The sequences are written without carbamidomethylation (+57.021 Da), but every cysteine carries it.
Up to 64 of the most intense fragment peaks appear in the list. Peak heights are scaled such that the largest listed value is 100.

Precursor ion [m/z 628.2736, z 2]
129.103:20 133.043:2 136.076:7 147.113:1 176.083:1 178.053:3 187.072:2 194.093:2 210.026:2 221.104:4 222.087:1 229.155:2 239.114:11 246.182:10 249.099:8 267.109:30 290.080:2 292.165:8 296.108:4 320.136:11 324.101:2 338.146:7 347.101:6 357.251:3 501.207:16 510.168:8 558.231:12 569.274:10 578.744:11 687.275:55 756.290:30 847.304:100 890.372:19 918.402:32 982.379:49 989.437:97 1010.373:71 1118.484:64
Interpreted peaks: {"y2": 246.182, "y4": 569.274, "y7": 918.402, "y8": 989.437, "y9": 1118.484, "b2": 267.109, "b3": 338.146, "b4": 501.207, "b5": 558.231, "b6": 687.275, "b7": 847.304, "b8": 1010.373, "y2-NH3": 229.155, "b2-H2O": 249.099, "b3-H2O": 320.136, "a2": 239.114, "a8": 982.379, "internal-GE": 187.072, "internal-EC": 290.080, "internal-YK": 292.165, "internal-CY-CO": 296.108, "internal-CY": 324.101, "internal-GEC": 347.101, "internal-YGEC": 510.168, "Imm-C(cam)": 133.043, "Imm-Y": 136.076}
Call: HEAYGECYKV
Estimated confidence: 99%
Mods: only the fixed ones; Molecular formula: C55H78N14O18S; Mass error: -1.0 ppm; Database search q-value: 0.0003; Protein: Collagen alpha-2(VI) chain (COL6A2, P12110); Protein positions: 240-249; Protein's organism: Homo sapiens; Precursor neutral mass: 1254.533 Da; Specificity: one end was not made by the enzyme

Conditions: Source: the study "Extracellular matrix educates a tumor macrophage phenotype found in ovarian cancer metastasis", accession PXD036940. The material is from Homo sapiens. The study asks whether the tumor extracellular matrix directly educates tumor-associated macrophage phenotypes in ovarian cancer omental metastasis. Patient metastatic tissues were decellularized, and their ECM composition was profiled by ECM-focused proteomics; these profiles were grouped into ECM composition groups and related to disease score and immune cell counts. Monocytes were then cultured on the decellularized tissues. Experimental condition: clinical group: ovarian cancer metastasis; extract: ECM enrichment, urea solubilization, trypsin digest. The protease here was trypsin. Spectra from Q Exactive.